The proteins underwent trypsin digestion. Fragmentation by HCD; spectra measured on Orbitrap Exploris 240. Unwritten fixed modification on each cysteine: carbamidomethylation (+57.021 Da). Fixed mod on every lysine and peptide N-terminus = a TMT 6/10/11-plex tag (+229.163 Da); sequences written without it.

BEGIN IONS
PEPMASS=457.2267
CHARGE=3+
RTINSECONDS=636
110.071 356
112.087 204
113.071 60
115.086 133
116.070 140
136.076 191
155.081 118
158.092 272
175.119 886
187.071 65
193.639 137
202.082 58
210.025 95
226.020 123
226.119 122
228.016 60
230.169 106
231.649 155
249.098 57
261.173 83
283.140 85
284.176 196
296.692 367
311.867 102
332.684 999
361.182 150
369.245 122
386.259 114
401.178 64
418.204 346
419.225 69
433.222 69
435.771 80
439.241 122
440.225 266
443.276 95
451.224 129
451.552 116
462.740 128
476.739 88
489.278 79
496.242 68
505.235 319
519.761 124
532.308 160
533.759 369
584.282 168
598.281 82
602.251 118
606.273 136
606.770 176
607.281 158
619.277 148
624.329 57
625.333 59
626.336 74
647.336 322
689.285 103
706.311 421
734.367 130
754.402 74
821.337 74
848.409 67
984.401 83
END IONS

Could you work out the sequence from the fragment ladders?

The 3+ precursor at m/z 457.2267 corresponds to a neutral mass of 1368.658 Da.

y series | from C-terminus | start H2O + H+ (19.018):
y1 175.119: +156.101 = R
y ion 361.182: +186.063 = maybe W, or A + D, or E + G; order not shown
y ion 418.204: +57.022 = G
y ion 505.235: +87.031 = S
y ion 619.277: +114.042 = N
y ion 706.311: +87.034 = S
y ion 821.337: +115.026 = D
y ion 984.401: +163.064 = Y
Last y ion to whole peptide (MH+): 385.26 = R with the terminal +229.16

Result: RYDSNSG(186.063 Da)R, incomplete where a mass is shown.

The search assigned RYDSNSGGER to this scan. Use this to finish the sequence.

GE accounts for the 186.063 gap (calc. 186.064).
Peptide mass: 1368.658 Da (calculated).

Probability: 0.99
Peak labels:
  112.09 imm(R-NH3)
  136.08 imm(Y)
  158.09 y1-NH3
  175.12 y1
  187.07 int GE
  193.64 b1^2
  202.08 int SN
  230.17 intact tag
  332.68 b3^2
  361.18 y3
  401.18 y4-NH3
  418.20 y4
  433.22 b5^2
  451.22 prec-H2O^3
  451.55 prec-NH3^3
  476.74 b6^2
  496.24 b7-H2O^2
  505.24 y5
  532.31 b2-NH3
  533.76 b8^2
  598.28 b9^2
  602.25 y6-NH3
  619.28 y6
  647.34 b3-NH3
  689.29 y7-NH3
  706.31 y7
  734.37 b4-NH3
  821.34 y8
  848.41 b5-NH3
  984.40 y9